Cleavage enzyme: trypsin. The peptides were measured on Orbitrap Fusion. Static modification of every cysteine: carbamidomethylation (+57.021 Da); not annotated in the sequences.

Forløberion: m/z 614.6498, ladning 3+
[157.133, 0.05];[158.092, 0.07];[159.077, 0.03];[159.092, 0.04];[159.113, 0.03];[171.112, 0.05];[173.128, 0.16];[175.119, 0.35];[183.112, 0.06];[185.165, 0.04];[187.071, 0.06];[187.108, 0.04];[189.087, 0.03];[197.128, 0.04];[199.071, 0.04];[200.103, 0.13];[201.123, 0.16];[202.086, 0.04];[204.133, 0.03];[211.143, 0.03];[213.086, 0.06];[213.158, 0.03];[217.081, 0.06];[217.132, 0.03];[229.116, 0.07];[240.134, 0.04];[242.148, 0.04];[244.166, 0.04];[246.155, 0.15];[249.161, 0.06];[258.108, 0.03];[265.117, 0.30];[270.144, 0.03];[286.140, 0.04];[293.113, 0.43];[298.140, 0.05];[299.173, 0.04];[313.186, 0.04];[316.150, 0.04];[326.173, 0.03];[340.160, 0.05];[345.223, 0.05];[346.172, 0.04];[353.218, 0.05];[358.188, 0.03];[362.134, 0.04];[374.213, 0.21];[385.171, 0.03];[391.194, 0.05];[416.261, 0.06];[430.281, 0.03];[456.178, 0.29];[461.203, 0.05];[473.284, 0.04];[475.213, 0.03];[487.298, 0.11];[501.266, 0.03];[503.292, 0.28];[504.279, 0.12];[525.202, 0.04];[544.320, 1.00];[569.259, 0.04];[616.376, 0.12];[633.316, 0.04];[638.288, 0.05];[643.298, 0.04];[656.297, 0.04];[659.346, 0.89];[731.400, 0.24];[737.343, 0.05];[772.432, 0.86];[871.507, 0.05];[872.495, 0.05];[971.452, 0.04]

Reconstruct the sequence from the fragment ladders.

The precursor appears at m/z 614.6498 with charge 3+; its neutral mass is 1840.928 Da.

Reading from the C-terminal end, the y series starts at water plus a proton (19.018):
y1 175.119: +156.101 = R
y2 246.155: +71.036 = A
y3 374.213: +128.058 = Q
y4 487.298: +113.085 = L/I
y5 544.320: +57.022 = G
y6 659.346: +115.026 = D
y7 772.432: +113.086 = L/I
y8 871.507: +99.075 = V
Beyond the last y ion, up to the whole peptide (MH+): 970.43 = a gap, left open

b fragments, read from the N-terminus, starting with one proton (1.007):
b2 293.113: +292.106 = a gap consistent with E + Y
b3 456.178: +163.065 = Y
b4 569.259: +113.081 = L/I
b5 656.297: +87.038 = S

Given the precursor mass, the b ion at 656.297 and the y ion at 871.507 break bonds that are 315.14 apart: a gap consistent with E + W

These singly charged ions give only part of the sequence: [292.106 Da]YLS[315.14 Da]VLDGLQAR. Read L as L or I.

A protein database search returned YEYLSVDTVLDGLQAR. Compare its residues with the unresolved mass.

YE accounts for the 292.106 gap (calc. 292.106).
VDT accounts for the 315.14 gap (calc. 315.143).
The peptide's calculated mass is 1840.921 Da.

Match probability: 99%
Peak assignments: 158.092 y(1)-NH3, 159.113 internal-SV-CO, 171.112 internal-GL, 173.128 internal-LS-CO, 175.119 y(1), 183.112 internal-LS-H2O, 185.165 internal-VL-CO, 187.108 internal-SV, 189.087 internal-DT-CO, 199.071 internal-DT-H2O, 200.103 internal-QA, 201.123 internal-LS, 213.158 internal-VL, 217.081 internal-DT, 229.116 internal-LD, 242.148 internal-LQ, 246.155 y(2), 265.117 a(2), 286.140 internal-LDG, 293.113 b(2), 298.140 internal-VDT-H2O, 299.173 internal-GLQ, 313.186 internal-LQA, 316.150 internal-VDT, 374.213 y(3), 456.178 b(3), 487.298 y(4), 544.320 y(5), 569.259 b(4), 638.288 b(5)-H2O, 656.297 b(5), 659.346 y(6), 737.343 b(6)-H2O, 772.432 y(7), 871.507 y(8)